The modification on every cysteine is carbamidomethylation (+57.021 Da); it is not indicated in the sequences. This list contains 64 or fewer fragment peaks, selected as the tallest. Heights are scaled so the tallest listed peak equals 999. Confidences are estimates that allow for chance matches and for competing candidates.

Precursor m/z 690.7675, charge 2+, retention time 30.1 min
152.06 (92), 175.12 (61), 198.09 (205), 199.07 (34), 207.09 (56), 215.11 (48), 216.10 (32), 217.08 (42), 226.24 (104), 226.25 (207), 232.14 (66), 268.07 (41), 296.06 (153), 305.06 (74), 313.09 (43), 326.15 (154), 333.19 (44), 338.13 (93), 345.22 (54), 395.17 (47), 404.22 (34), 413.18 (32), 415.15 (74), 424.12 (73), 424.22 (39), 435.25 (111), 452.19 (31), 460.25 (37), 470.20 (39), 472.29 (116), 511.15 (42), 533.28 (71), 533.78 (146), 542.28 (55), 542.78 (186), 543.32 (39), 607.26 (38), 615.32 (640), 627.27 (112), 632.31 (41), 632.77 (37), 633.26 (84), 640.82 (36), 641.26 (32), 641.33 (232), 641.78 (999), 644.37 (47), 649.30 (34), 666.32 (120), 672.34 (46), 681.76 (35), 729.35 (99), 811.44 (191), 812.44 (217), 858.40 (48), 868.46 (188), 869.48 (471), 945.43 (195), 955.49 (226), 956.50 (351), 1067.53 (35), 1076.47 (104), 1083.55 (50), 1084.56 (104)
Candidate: S(ph)HMSEGPDDLGR (firm)
PTMs: phosphorylation on S1 | Calculated monoisotopic mass: 1379.5177 Da | Error: +2.0 ppm | Intensity explained: 27% | Neutral mass: 1379.520 Da
Matched peaks:
* 175.12 = y1
* 207.09 = b2-H3PO4
* 215.11 = y2-NH3
* 232.14 = y2
* 305.06 = b2
* 338.13 = b3-H3PO4
* 345.22 = y3
* 460.25 = y4
* 607.26 = y11²⁺
* 641.78 = parent-H3PO4²⁺
* 672.34 = y6
* 681.76 = parent-H2O²⁺
* 729.35 = y7
* 858.40 = y8
* 945.43 = y9
* 1076.47 = y10

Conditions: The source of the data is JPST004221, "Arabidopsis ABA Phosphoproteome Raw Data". Source organism: Arabidopsis thaliana. Peptides were generated by digestion with trypsin. Instrument used: Q Exactive. Fragmentation used: HCD.